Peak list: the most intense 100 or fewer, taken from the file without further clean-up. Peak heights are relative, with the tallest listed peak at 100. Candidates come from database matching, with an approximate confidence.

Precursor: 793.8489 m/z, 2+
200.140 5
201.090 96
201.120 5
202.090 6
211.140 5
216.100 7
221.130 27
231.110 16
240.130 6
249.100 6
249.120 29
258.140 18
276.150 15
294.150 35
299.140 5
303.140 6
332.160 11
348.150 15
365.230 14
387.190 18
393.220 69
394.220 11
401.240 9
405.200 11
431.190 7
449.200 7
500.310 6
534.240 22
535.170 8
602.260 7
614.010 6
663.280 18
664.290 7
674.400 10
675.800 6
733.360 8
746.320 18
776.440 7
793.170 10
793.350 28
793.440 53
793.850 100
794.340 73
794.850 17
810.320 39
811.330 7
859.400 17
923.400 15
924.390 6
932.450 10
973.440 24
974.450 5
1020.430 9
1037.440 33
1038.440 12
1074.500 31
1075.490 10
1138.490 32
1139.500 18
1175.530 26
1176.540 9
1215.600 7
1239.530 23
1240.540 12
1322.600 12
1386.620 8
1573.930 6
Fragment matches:
y2 276.150
y3 405.200
y4 534.240
y5 663.280
y6 810.320
y7 923.400
y8 1037.440
y9 1138.490
y10 1239.530
y11 1386.620
b2 201.090
b3 348.150
b4 449.200
y2-H2O 258.140
y3-H2O 387.190
y6-CH4SO 746.320
y7-CH4SO 859.400
y8-CH4SO 973.440
y8-NH3 1020.430
y11-CH4SO 1322.600
b4-H2O 431.190
parent++ 793.850
internal M[Oxidation]EEE 535.170
y6 13C 811.330
y8-CH4SO 13C 974.450
y8 13C 1038.440
y9 13C 1139.500
y10 13C 1240.540
Sequence: AEFTTNLM[Oxidation]EEEEK
Estimated confidence: 99%
Other candidates: nothing close
Elemental formula: C66H103N15O28S; Matched intensity: 50%; Neutral mass: 1585.683 Da

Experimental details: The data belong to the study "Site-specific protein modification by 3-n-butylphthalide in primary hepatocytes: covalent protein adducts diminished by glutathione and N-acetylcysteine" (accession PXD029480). The sample derives from Rattus norvegicus. Enzymatic digestion was performed using trypsin. What were the spectra measured on? Q Exactive HF-X.